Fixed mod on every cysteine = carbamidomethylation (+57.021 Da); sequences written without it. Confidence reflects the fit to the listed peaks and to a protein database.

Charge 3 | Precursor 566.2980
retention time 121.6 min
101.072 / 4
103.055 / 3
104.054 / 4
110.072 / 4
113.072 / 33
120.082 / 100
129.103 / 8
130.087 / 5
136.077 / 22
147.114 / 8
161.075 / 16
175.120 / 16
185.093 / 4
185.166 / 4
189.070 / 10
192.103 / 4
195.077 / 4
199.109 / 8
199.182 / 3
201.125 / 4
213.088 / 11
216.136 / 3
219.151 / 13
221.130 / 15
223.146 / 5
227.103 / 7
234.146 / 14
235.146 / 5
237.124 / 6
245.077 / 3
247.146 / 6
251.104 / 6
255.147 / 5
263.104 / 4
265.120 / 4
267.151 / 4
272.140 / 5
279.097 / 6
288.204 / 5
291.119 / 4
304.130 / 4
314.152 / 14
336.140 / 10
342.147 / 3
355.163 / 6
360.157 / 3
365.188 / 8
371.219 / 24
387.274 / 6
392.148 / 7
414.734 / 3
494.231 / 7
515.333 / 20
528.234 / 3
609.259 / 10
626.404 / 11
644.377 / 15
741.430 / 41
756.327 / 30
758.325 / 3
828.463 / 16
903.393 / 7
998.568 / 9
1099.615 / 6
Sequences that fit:
1. GMFVYTGLSPEQVIR (near certain, 99%)
Mods: none
Elemental formula: C77H121N19O22S
Matched intensity: 58%
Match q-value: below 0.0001
Assignments:
101.072: immonium Q
104.054: immonium M
120.082: immonium F
136.077: immonium Y
161.075: a2
175.120: y1
185.093: internal-SP
189.070: b2
199.109: internal-PE-CO
201.125: internal-LS
219.151: internal-FV-CO
227.103: internal-PE
237.124: internal-YT-CO
247.146: internal-FV
265.120: internal-YT
288.204: y2
336.140: b3
355.163: internal-PEQ
371.219: y6²⁺
387.274: y3
414.734: y7²⁺
515.333: y4
644.377: y5
741.430: y6
828.463: y7
998.568: y9
1099.615: y10

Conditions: The material is from Candida albicans. The sample: material: isolated mitochondria; extract: FASP trypsin digest. The protein sample was treated with trypsin for digestion. Fragmentation: HCD; instrument: LTQ Orbitrap Elite.